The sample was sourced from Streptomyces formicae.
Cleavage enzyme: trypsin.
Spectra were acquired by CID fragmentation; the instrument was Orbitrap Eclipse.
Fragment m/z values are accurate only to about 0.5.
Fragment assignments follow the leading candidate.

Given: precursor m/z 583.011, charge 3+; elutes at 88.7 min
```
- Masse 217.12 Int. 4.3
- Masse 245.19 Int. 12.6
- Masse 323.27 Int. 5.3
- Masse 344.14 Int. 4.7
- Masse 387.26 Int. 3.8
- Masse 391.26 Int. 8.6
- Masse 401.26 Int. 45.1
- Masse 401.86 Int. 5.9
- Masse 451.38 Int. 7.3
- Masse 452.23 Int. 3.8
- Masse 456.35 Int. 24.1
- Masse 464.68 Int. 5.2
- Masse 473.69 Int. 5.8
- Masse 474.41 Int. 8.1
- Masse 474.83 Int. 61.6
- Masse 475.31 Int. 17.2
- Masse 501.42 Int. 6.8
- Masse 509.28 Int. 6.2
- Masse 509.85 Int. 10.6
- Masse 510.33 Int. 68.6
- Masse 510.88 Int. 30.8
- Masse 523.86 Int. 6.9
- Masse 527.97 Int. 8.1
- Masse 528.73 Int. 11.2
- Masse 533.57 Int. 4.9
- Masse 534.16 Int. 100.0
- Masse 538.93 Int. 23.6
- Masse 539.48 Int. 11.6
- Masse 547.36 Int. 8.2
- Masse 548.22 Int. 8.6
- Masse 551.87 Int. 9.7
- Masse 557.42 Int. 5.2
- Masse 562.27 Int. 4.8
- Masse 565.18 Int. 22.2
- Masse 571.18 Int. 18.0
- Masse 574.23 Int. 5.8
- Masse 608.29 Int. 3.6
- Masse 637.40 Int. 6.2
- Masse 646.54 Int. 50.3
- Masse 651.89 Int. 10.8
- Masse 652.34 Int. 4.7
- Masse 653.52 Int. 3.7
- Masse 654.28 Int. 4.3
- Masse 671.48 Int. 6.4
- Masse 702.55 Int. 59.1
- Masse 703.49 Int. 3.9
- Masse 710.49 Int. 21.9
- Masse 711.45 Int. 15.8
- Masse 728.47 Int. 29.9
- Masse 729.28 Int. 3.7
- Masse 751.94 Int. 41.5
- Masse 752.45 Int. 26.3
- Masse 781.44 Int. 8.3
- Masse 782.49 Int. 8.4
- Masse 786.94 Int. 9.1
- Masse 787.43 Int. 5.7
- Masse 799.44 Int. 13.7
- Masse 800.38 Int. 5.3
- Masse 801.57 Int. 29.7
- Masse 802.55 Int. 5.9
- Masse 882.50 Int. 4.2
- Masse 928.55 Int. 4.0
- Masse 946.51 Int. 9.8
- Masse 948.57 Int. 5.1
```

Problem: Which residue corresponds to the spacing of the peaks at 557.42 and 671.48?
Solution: The step is 114.06; asparagine (N) has residue mass 114.04 and matches it.

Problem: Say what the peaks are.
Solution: y4 (456.35) | y5 +T (557.42) | y6 +N (671.48) | y7 +G (728.47) | y8 +A (799.44) | y9 +F (946.51) | y9++ (473.69) | b2 +[+304.2071]-LG (475.31) | b4 +LN (702.55) | b5 +V (801.57) | b5++ (401.26) | b6 +F (948.57) | b6++ (474.83) | b7++ +A (510.33) | b8++ +G (538.93) | b10++ +NT (646.54) | b13++ +PAL (786.94) | y8-H2O (781.44) | y8-NH3 (782.49) | y8-H2O++ (391.26) | y9-H2O (928.55) | b7-H2O++ (501.42) | b4 M+1 (703.49) | y7 M+1 (729.28) | y8 M+1 (800.38) | b5 M+1 (802.55)

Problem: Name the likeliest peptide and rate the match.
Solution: [+304.2071]-LGLNVFAGNTPALR - almost certain, 99%

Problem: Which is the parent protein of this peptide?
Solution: N-acetyltransferase domain-containing protein (KY5_1330c, A0A291Q4B3), residues 242 to 255.